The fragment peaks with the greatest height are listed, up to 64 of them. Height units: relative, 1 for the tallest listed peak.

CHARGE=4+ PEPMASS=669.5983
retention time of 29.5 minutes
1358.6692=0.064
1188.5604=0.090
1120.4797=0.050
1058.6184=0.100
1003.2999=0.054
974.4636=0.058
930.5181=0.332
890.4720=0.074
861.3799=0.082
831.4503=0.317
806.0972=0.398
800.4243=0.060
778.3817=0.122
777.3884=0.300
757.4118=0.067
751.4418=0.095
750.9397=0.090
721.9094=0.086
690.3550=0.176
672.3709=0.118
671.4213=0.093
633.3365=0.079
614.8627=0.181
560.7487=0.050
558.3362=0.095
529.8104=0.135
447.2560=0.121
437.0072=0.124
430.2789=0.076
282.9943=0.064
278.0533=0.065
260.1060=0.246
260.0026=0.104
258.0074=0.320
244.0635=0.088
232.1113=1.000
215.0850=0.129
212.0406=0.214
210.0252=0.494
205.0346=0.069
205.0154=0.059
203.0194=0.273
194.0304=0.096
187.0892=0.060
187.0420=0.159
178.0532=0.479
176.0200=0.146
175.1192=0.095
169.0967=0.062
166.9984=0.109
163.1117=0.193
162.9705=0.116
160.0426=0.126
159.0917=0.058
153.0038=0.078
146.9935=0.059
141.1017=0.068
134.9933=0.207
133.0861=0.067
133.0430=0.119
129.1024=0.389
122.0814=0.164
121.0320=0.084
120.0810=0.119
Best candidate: C[+57.0215]VFQDRGQELVDGLKVC[+57.0215]LQAALR - almost certain, 99%
Chemical formula: C114H191N35O35S2
Calculated mass: 2674.3683 Da
Precursor error: -1.6 ppm
Cleavages seen: 12 of 22
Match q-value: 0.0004
Species: Mus musculus
Precursor neutral mass: 2674.364 Da
Order taken from the database: C1-V2, F3-E9, G13-L14, A20-L22
What each peak is: 175.12 -> y1 | 430.28 -> y4 | 558.34 -> y5 | 671.42 -> y6 | 831.45 -> y7 | 930.52 -> y8 | 1058.62 -> y9 | 529.81 -> y9 2+ | 614.86 -> y11 2+ | 672.37 -> y12 2+ | 721.91 -> y13 2+ | 806.10 -> y21 3+ | 260.11 -> b2 | 1120.48 -> b9 | 560.75 -> b9 2+ | 133.04 -> a1 | 232.11 -> a2 | 120.08 -> imm(F)

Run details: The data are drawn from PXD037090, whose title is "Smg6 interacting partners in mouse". Origin (species): Mus musculus. Digestion of the proteins employed trypsin. Note that the data were acquired on LTQ Orbitrap Elite with HCD fragmentation.